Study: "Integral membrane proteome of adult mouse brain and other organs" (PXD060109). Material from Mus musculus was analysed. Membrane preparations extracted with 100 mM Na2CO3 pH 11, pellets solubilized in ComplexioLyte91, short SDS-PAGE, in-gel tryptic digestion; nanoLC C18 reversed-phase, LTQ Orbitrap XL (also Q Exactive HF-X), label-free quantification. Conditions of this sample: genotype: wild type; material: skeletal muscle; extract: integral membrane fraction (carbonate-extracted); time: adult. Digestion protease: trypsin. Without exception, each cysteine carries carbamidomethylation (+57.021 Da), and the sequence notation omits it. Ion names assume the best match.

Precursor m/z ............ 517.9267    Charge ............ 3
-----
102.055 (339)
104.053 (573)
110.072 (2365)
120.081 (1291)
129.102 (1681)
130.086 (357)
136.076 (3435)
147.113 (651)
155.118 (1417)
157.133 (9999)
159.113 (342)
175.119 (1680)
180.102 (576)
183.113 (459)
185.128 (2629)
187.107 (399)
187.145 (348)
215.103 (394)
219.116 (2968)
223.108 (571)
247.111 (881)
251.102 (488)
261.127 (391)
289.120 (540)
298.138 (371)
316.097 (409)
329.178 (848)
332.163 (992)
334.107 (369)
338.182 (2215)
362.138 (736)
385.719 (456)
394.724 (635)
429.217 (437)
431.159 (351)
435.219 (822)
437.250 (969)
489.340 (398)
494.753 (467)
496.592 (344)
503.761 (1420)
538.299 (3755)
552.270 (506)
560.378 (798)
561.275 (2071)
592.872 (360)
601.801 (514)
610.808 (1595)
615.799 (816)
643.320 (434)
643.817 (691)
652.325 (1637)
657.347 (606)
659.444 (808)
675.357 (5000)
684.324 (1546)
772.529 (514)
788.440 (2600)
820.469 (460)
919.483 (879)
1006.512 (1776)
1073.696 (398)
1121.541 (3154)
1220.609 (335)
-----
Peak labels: 104.053 = immonium M; 110.072 = immonium H; 136.076 = immonium Y; 157.133 = a_2; 175.119 = y_1; 185.128 = b_2; 187.107 = internal-VD-28; 215.103 = internal-VD; 219.116 = internal-M[+15.9949]V-28; 247.111 = internal-M[+15.9949]V; 261.127 = internal-IM[+15.9949]; 316.097 = internal-DSM-18; 329.178 = y_5-18^2+; 332.163 = b_3; 334.107 = internal-DSM; 338.182 = y_2; 362.138 = internal-M[+15.9949]VD; 385.719 = y_6-18^2+; 394.724 = y_6^2+; 437.250 = y_3; 494.753 = y_8-18^2+; 496.592 = prec-64^3+; 503.761 = y_8^2+; 538.299 = y_4; 552.270 = y_9-18^2+; 561.275 = y_9^2+; 601.801 = y_10-18^2+; 610.808 = y_10^2+; 652.325 = y_11-64^2+; 657.347 = y_5-18; 675.357 = y_5; 684.324 = y_11^2+; 788.440 = y_6; 919.483 = y_7; 1006.512 = y_8; 1121.541 = y_9; 1220.609 = y_10
Candidate: AIM[+15.9949]VDSMLHTVYR [99%]
Modifications: oxidation on M3; Share of listed intensity explained: 79%; Bond coverage: 11 of 12; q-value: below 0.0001; Species: Mus musculus; Measured neutral mass: 1550.758 Da